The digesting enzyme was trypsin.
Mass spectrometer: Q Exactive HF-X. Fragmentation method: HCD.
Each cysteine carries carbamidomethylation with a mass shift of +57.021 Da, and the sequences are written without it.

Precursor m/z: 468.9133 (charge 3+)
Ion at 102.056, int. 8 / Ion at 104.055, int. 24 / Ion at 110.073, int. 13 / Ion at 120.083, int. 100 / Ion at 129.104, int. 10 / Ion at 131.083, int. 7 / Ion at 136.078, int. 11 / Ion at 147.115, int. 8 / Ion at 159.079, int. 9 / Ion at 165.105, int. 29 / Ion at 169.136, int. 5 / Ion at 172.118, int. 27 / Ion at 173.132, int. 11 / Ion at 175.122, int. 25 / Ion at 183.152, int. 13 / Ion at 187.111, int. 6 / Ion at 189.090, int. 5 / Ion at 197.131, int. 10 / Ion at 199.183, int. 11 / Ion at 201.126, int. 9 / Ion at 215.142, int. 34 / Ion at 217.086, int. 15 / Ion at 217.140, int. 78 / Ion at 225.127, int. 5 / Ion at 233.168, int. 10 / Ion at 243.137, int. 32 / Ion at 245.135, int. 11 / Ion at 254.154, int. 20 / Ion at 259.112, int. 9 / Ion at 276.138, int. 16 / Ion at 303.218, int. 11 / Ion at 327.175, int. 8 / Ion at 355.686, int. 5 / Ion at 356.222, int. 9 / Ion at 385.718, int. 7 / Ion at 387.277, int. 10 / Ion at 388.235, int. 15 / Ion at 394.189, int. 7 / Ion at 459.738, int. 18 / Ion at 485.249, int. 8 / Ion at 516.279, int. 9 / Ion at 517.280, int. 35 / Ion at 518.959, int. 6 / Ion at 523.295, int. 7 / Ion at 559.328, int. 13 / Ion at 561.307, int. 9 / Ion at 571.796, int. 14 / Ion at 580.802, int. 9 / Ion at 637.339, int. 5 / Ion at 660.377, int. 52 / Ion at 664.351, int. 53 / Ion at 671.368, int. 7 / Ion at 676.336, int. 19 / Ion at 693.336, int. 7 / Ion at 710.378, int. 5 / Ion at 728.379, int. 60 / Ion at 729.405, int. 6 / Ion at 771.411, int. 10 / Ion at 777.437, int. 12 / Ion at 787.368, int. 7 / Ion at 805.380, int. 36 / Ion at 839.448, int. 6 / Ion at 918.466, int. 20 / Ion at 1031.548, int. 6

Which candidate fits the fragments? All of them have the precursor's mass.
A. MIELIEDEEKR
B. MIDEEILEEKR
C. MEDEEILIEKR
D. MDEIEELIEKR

A
Ion matches (b and y): 12 for A, 6 for B, 3 for C and 3 for D.

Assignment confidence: firm, 99%
Marked peaks: 102.056 -> Imm-E; 104.055 -> Imm-M; 175.122 -> y1; 217.140 -> a2; 245.135 -> b2; 303.218 -> y2; 356.222 -> int IEL; 394.189 -> y6-18^2; 459.738 -> y7^2; 516.279 -> y8^2; 561.307 -> y4; 571.796 -> y9-18^2; 580.802 -> y9^2; 637.339 -> y10^2; 676.336 -> y5; 787.368 -> y6-18; 805.380 -> y6; 918.466 -> y7; 1031.548 -> y8